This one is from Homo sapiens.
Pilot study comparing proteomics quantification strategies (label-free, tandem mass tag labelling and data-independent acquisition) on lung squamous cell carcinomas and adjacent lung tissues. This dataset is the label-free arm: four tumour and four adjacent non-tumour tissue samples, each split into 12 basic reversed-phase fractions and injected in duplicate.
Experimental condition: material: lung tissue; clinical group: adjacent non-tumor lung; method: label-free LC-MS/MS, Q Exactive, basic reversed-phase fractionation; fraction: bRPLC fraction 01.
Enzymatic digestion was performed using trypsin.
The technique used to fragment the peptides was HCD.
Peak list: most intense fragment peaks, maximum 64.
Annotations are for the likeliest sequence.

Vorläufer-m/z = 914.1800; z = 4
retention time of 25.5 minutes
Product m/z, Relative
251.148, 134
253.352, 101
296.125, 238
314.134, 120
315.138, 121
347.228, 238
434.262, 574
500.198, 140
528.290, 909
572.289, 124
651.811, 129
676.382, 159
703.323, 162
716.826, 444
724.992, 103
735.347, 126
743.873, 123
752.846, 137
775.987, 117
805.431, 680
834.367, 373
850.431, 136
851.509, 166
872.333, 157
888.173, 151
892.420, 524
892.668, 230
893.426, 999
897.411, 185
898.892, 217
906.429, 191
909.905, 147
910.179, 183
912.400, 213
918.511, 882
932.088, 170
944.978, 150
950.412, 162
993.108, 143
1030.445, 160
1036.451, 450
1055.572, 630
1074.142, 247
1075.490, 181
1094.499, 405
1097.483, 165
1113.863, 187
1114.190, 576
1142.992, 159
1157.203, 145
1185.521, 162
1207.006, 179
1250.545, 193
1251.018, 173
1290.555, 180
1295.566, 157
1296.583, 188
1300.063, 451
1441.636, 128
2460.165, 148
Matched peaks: 347.23 -> y3, 434.26 -> y4, 676.38 -> y6, 805.43 -> y7, 918.51 -> y8, 1055.57 -> y9, 528.29 -> y9 2+, 1113.86 -> y29 3+, 314.13 -> b3, 500.20 -> b5, 872.33 -> b8, 716.83 -> b13 2+, 1185.52 -> b21 2+, 912.40 -> b24 3+, 993.11 -> b26 3+, 296.13 -> b3-H2O, 1290.56 -> b23-H2O 2+, 251.15 -> LH internal, 1114.19 -> y29 3+ isotope
Proposed peptide: SPEGEQEDRPGLHAYEKEDSDEVHLEELSLSK picked at isotope +1
Confidence: probable
Formula: C154H238N42O61
Matched intensity: 44%
Protein: Lymphocyte-specific protein 1 (LSP1, P33241)
Location: 111-142
Taxon: Homo sapiens
Observed mass: 3652.691 Da (M+1 peak)
Order not shown by the fragments: S1-E3, G4-E5, Q6-D8, R9-H13, A14-D21, E22-V23, E27-L28, L30-K32